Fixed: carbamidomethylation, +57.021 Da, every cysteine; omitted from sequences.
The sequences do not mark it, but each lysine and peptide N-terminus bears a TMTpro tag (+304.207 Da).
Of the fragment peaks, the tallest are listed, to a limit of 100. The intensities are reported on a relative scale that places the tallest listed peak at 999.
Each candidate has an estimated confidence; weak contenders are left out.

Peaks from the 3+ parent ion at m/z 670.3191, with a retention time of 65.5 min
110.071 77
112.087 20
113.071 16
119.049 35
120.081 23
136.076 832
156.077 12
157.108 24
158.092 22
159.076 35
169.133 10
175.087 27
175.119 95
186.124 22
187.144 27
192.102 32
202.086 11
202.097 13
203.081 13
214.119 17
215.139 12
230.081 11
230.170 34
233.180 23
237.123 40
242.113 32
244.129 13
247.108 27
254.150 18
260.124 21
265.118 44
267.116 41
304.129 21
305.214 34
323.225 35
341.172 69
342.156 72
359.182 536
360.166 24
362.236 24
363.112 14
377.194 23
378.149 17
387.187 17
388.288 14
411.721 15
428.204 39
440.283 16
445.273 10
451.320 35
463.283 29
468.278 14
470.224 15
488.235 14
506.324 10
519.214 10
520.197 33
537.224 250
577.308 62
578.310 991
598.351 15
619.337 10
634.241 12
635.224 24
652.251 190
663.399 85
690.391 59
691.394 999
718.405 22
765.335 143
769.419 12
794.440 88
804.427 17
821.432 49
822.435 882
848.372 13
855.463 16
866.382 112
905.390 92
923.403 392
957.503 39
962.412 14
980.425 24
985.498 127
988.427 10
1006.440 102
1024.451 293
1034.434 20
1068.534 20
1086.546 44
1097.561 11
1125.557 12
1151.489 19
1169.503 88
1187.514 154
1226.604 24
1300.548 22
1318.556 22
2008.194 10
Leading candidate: GTDIMYTGTLDCW(+15.99)R, 90%
Chemical formula: C80[13C]7H134N20[15N]2O28S2
Theoretical neutral mass: 2007.9355 Da
Error: -0.0 ppm
Share of listed intensity explained: 86%
Bonds covered: 13 of 13
Annotated peaks:
- imm. R-NH3, 112.087
- imm. Y, 136.076
- y1-H2O, 157.108
- y1-NH3, 158.092
- internal TG, 159.076
- y1, 175.119
- internal TL-CO, 187.144
- internal TL, 215.139
- internal YT-CO, 237.123
- internal TGT-H2O, 242.113
- internal YT-H2O, 247.108
- internal TGT, 260.124
- internal YT, 265.118
- whole tag, 305.214
- y2-H2O, 359.182
- y2-NH3, 360.166
- b1, 362.236
- internal CW(+15.99), 363.112
- y2, 377.194
- internal GTLD, 387.187
- b2-H2O, 445.273
- b2, 463.283
- y3-H2O, 519.214
- y3-NH3, 520.197
- y3, 537.224
- b3, 578.310
- y4-H2O, 634.241
- y4-NH3, 635.224
- y4, 652.251
- a4, 663.399
- b4, 691.394
- y5, 765.335
- a5, 794.440
- b5-H2O, 804.427
- b5, 822.435
- y6-H2O, 848.372
- y6, 866.382
- y7-H2O, 905.390
- y7, 923.403
- a6, 957.503
- b6, 985.498
- y8-H2O, 1006.440
- y8, 1024.451
- b7-H2O, 1068.534
- b7, 1086.546
- b8-H2O, 1125.557
- y9-H2O, 1169.503
- y9, 1187.514
- b9-H2O, 1226.604
- y10-H2O, 1300.548
- y10, 1318.556

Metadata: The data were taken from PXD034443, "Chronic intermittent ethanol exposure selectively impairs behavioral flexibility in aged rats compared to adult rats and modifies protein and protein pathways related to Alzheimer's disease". Source species: Rattus norvegicus. Sample conditions: material: hippocampus; time: young adult (8 weeks old at start); tmt mix: ethanol gavage and water gavage rats; fraction: 21. The proteins underwent trypsin digestion. Instrument: Q Exactive HF.